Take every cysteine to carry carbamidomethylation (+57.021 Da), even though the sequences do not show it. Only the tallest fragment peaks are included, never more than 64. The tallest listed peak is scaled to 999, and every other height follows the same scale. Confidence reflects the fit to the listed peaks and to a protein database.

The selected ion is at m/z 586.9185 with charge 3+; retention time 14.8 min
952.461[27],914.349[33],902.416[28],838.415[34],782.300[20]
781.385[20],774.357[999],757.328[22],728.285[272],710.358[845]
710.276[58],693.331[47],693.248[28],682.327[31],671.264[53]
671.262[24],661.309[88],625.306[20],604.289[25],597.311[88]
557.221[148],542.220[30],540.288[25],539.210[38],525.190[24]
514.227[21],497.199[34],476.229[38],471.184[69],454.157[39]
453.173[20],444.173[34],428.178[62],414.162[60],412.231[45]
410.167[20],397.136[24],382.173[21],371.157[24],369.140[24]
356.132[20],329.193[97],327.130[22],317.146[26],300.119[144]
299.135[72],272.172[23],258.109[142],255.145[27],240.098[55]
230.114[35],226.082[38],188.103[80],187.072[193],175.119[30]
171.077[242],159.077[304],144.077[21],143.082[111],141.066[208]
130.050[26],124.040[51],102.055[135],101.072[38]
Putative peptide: GEP[Oxidation]GSP[Oxidation]GENGAP[Oxidation]GQM[Oxidation]GPR
ID confidence: likely
Explained peaks:
y(7) 774.357
y(7)-64 710.358
a(2) 159.077
b(2) 187.072
b(6) 557.221
b(3) 300.119
int P[Oxidation]GS 258.109
imm. E 102.055
y(3) 329.193
y(6)-64 597.311
y(6) 661.309
int P[Oxidation]GQ 299.135
int P[Oxidation]GENG 471.184
int P[Oxidation]GSP[Oxidation]G 428.178
int P[Oxidation]GEN 414.162
int P[Oxidation]GS-18 240.098
y(4)-64 412.231
y(4) 476.229
imm. Q 101.072
b(6)-18 539.210
y(9)-64 838.415
b(5) 444.173
b(10) 914.349
y(1) 175.119
int P[Oxidation]GENGA 542.220
y(9) 902.416
y(2)-17 255.145
y(10)-64 952.461
y(5) 604.289
y(5)-64 540.288
int P[Oxidation]GSP[Oxidation] 371.157
y(2) 272.172
y(7)-17 757.328

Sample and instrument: Species: Equus caballus. Sample details: material: superficial digital flexor tendon fascicles; time: foetus (6-9 months gestation). The proteins were cleaved with trypsin. Instrument of acquisition: Q Exactive.